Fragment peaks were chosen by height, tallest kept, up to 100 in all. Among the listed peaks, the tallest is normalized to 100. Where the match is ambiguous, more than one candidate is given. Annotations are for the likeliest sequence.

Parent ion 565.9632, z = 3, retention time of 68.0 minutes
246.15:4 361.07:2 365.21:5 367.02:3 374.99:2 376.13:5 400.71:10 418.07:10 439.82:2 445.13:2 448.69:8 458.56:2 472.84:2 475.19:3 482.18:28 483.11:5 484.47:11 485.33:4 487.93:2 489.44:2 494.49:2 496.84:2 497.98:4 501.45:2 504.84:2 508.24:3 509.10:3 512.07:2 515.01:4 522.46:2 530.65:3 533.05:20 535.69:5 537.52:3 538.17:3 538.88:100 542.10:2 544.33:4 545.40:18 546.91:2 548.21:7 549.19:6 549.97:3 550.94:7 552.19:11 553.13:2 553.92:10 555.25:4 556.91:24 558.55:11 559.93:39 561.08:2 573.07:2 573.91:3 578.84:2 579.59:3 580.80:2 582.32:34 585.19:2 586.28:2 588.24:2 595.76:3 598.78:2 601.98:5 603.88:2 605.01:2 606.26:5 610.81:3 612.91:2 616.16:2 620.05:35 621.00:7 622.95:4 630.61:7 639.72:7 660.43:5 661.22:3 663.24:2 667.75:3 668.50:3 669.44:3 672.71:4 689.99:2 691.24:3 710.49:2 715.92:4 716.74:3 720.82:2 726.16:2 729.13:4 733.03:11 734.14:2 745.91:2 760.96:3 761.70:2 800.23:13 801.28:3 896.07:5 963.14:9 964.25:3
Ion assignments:
538.88 → b8++
559.93 → prec-H2O+++
620.05 → y6
582.32 → b9++
482.18 → b7++
533.05 → y5
800.23 → b6
484.47 → y9++
733.03 → y7
400.71 → b6++
418.07 → y4
963.14 → b7
448.69 → y8++
621.00 → y6 isotope
964.25 → b7 isotope
801.28 → b6 isotope
616.16 → b4
734.14 → y7 isotope
ID: [TMT6plex]-AVDTLAYLSDGDAR
Confidence in the match: confident, 99%
Error: -0.0 ppm | Source protein: ATPase WRNIP1 (Wrnip1, Q91XU0) | Residues: 423-436

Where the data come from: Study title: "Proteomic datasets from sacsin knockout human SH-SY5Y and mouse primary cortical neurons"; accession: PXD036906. Sample: Mus musculus. Proteolysis: trypsin. Fragmented using CID. Fragments were measured at unit resolution, so match them within 0.5 m/z.